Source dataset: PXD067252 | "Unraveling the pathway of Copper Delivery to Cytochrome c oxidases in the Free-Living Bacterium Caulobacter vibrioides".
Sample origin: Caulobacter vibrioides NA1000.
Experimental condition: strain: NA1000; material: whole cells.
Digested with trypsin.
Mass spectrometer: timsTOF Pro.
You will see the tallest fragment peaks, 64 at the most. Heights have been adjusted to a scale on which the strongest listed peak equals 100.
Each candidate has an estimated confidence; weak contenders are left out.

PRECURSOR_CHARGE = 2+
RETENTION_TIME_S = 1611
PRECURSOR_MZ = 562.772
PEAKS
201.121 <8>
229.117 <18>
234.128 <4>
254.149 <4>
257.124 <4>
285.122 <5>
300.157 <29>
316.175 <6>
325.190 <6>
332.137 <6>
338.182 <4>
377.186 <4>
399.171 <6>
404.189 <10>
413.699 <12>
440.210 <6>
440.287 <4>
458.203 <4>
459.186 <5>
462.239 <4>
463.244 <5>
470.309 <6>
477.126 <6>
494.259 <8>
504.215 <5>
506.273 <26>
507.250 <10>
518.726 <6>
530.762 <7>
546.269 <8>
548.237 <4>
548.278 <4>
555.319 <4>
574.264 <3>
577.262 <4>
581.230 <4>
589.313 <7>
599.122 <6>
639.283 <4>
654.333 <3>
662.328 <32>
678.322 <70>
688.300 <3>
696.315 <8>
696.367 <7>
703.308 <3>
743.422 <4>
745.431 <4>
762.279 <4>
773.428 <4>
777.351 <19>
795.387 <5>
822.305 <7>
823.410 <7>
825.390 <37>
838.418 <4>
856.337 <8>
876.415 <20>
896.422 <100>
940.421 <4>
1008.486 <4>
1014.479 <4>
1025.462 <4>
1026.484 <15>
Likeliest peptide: VEAFDGPAYR (99%)
Elemental formula: C51H73N13O16 | Matched intensity: 49% | Backbone bonds with an ion: 6 of 9 | Source protein: ARO8 family aminotransferase/HTH DNA-binding protein (CCNA_03215, A0A0H3CE95) | Neutral mass: 1123.529 Da | Order taken from the database: D5-G6, P7-A8, Y9-R10
Identified fragments:
y2: 338.182
y4: 506.273
y6: 678.322
y7: 825.390
y8: 896.422
y9: 1025.462
b2: 229.117
b3: 300.157
y5-NH3: 546.269
y7-H2O++: 404.189
y8-NH3++: 440.210
a2: 201.121